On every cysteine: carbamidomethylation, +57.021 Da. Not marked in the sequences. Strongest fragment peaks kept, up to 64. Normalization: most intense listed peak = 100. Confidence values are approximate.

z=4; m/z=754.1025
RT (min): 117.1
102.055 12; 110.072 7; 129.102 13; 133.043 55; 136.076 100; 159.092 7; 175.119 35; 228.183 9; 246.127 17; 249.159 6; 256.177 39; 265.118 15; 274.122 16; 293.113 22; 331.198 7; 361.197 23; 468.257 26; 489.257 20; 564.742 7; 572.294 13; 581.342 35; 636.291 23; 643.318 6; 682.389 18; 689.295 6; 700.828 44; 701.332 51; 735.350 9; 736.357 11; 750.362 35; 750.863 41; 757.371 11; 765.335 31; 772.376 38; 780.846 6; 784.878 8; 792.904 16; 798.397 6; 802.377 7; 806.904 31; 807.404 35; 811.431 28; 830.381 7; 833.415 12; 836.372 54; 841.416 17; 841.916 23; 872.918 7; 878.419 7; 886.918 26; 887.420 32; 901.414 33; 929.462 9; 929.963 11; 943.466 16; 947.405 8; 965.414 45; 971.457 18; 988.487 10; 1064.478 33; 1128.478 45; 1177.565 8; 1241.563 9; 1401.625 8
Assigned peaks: imm. E = 102.055; imm. C(cam) = 133.043; imm. Y = 136.076; imm. W = 159.092; y1 = 175.119; a2 = 228.183; int. LC-28 = 246.127; b2 = 256.177; int. YE-28 = 265.118; int. LC = 274.122; int. YE = 293.113; y2 = 361.197; b4 = 468.257; y3 = 489.257; y8^2 = 564.742; y4-64 = 572.294; b5 = 581.342; y4 = 636.291; b11^2 = 643.318; b6 = 682.389; b12^2 = 700.828; y5-64 = 701.332; b13^2 = 750.362; b13^2+i = 750.863; y5 = 765.335; y6-64 = 772.376; b14-17^2 = 798.397; b14^2 = 806.904; b14^2+i = 807.404; b7 = 811.431; y6 = 836.372; b15^2 = 886.918; b15^2+i = 887.420; y7-64 = 901.414; b16^2 = 943.466; y7-18 = 947.405; y7 = 965.414; b8 = 971.457; y8-64 = 1064.478; y8 = 1128.478; y9-64 = 1177.565; y9 = 1241.563
Top candidate: RVPDITECKEGDVLCIYEAEM[Oxidation]QWR
Confidence in the match: very strong
Competing matches: -
Calculated mass: 3012.3780 Da
Species: Mus musculus
Stretches of unproven order: R1-V2, P3-D4, K9-G11

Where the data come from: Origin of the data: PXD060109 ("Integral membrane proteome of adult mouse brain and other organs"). This one is from Mus musculus. Recorded for this sample: genotype: wild type; material: heart; extract: integral membrane fraction (carbonate-extracted); time: adult. Digest: trypsin.